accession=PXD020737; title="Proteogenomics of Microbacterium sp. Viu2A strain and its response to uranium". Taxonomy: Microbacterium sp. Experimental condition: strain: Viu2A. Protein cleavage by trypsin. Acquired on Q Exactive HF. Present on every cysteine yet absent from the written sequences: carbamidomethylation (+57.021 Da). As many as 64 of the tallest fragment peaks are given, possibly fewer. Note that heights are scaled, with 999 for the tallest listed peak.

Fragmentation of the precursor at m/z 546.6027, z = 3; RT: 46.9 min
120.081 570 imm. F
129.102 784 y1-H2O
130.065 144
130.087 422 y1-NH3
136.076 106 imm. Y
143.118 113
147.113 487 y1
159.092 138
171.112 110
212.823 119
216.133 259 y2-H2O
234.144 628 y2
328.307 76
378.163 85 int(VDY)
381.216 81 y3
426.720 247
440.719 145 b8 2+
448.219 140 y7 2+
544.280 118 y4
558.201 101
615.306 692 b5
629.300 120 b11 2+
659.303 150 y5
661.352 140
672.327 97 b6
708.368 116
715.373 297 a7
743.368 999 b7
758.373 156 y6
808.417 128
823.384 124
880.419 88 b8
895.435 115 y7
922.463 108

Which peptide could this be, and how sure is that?
TRELDGAHVDYFSK
Confidence in the match: near certain

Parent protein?
Phospho-2-dehydro-3-deoxyheptonate aldolase (MTE01_07370, A0A4Y3QI09, Microbacterium testaceum), residues 267 to 280; number of other genes with the same peptide: 5.

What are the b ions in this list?
b5, b6, b7, b8 and b11.

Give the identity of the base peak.
It is b7 at m/z 743.368: the first 7 residues (TRELDGA), charge 1+.